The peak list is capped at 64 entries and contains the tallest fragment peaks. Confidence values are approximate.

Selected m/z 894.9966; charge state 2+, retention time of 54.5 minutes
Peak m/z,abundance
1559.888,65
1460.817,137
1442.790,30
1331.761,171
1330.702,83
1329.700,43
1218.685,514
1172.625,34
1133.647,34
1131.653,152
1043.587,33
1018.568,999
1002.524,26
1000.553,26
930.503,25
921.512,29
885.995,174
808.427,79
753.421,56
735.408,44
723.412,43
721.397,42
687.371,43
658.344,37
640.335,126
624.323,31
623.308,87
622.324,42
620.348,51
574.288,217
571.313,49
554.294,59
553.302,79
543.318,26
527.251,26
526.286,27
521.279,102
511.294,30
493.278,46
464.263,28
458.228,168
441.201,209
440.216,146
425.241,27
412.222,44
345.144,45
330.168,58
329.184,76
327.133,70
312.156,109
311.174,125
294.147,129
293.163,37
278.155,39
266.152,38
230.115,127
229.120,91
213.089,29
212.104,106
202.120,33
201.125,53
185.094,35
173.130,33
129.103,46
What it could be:
  QTVEISLPLSTVGSVMK [high, 99%]
Modifications: none
Mass error: +4.7 ppm
Intensity explained: 75%
Protein: AP-1 complex subunit beta-1 (AP1B1, Q10567)
Location: 789-805
Protein's organism: Homo sapiens
Measured neutral mass: 1787.979 Da
Stretches of unproven order: Q1-T2, G13-V15, M16-K17
Explained peaks: y2 at 278.155; y5 at 521.279; y6 at 620.348; y7 at 721.397; y8 at 808.427; y9 at 921.512; y10 at 1018.568; y11 at 1131.653; y12 at 1218.685; y13 at 1331.761; y14 at 1460.817; y15 at 1559.888; b2 at 230.115; b3 at 329.184; b4 at 458.228; b5 at 571.313; b6 at 658.344; y1-H2O at 129.103; y10-H2O at 1000.553; y14-H2O at 1442.790; b2-H2O at 212.104; b2-NH3 at 213.089; b3-H2O at 311.174; b3-NH3 at 312.156; b4-H2O at 440.216; b4-NH3 at 441.201; b5-H2O at 553.302; b6-H2O at 640.335; b7-H2O at 753.421; a2 at 202.120; a5 at 543.318; parent-H2O^2 at 885.995; TV-CO internal at 173.130; TV internal at 201.125; VE internal at 229.120; TVE internal at 330.168

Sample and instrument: Organism(s): Homo sapiens. The data were collected using HCD fragmentation.